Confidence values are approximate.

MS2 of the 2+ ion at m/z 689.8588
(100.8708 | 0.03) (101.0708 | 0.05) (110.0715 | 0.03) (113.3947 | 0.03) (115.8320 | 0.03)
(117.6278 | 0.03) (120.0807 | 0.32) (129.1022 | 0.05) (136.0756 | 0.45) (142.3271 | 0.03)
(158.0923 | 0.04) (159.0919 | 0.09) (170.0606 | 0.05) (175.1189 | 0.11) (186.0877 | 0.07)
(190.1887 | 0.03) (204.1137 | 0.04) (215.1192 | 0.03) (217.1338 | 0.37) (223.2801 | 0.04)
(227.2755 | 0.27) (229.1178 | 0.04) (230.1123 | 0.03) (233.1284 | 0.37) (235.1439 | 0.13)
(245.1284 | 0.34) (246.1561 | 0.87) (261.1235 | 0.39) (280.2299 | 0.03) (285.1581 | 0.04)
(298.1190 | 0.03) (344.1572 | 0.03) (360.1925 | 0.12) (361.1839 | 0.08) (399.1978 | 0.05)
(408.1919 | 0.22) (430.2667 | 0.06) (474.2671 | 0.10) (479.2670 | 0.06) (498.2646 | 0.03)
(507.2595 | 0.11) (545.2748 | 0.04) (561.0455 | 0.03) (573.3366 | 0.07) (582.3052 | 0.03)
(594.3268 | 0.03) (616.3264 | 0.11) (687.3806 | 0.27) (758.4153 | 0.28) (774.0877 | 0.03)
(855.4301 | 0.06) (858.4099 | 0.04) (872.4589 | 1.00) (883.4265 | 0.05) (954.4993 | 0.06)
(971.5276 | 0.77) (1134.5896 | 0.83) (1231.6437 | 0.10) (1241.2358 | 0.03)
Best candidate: FPYVNANVIDAR
Confidence in the match: 0.99
Chemical formula: C63H95N17O18 | Precursor mass error: -0.8 ppm | Share of listed intensity explained: 85% | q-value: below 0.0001
What each peak is:
  175.1189 y1
  246.1561 y2
  361.1839 y3
  474.2671 y4
  573.3366 y5
  687.3806 y6
  758.4153 y7
  872.4589 y8
  971.5276 y9
  1134.5896 y10
  1231.6437 y11
  616.3264 y11 2+
  245.1284 b2
  408.1919 b3
  507.2595 b4
  158.0923 y1-NH3
  344.1572 y3-NH3
  855.4301 y8-NH3
  954.4993 y9-NH3
  217.1338 a2
  479.2670 a4
  186.0877 int(NA)
  229.1178 int(ID)
  233.1284 int(PY-CO)
  261.1235 int(PY)
  285.1581 int(VNA)
  360.1925 int(PYV)
  399.1978 int(VNAN)
  545.2748 int(PYVNA)
  120.0807 F immonium
  136.0756 Y immonium

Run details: Proteolysis: trypsin. MS/MS fragmentation: HCD.